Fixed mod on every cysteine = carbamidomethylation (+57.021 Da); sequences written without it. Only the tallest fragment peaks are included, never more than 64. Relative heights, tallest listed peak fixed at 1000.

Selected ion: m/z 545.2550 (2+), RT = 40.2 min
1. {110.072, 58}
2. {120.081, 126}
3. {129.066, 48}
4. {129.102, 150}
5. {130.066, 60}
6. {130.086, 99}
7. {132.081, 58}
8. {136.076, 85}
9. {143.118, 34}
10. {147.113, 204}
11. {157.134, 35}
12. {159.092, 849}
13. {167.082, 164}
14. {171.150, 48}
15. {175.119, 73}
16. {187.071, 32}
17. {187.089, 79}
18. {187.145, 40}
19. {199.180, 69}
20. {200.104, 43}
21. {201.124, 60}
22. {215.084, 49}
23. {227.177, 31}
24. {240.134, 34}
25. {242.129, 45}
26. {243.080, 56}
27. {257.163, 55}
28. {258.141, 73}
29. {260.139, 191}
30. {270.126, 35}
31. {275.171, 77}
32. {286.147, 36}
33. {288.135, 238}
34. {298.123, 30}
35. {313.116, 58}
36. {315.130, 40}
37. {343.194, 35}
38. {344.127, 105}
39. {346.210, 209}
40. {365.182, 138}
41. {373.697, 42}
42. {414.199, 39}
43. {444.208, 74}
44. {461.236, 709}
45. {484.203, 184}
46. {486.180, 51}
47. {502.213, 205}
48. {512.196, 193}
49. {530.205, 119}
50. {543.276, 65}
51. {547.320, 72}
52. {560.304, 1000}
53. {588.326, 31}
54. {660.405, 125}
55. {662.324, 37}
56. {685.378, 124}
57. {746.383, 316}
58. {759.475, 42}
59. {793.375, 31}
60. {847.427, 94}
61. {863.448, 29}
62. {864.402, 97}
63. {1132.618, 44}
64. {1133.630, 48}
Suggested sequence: [Gln->pyro-Glu]-QMTWVDAQK (firm, 99%)
Calculated monoisotopic mass: 1088.4961 Da
Mass error: -0.6 ppm
Cleavages seen: 7 of 8
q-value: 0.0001
Observed mass: 1088.495 Da
Assigned peaks:
mz,ion
147.113,y1
275.171,y2
346.210,y3
461.236,y4
560.304,y5
746.383,y6
373.697,y6^2
847.427,y7
243.080,b2
344.127,b3
530.205,b4
129.102,y1-H2O
130.086,y1-NH3
257.163,y2-H2O
258.141,y2-NH3
444.208,y4-NH3
543.276,y5-NH3
365.182,y6-NH3^2
512.196,b4-H2O
215.084,a2
502.213,a4
187.071,internal DA
200.104,internal AQ
260.139,internal TW-CO
270.126,internal TW-H2O
288.135,internal TW
315.130,internal DAQ
414.199,internal VDAQ
159.092,imm W

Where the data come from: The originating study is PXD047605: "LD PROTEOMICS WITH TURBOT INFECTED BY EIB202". The sample is from Scophthalmus maximus. Sample conditions: material: liver lipid droplets; time: 48 hours post-injection; treatment: PBS injection (control). Protease for the digest: trypsin. For these measurements the instrument was Q Exactive HF and fragmentation was done by HCD.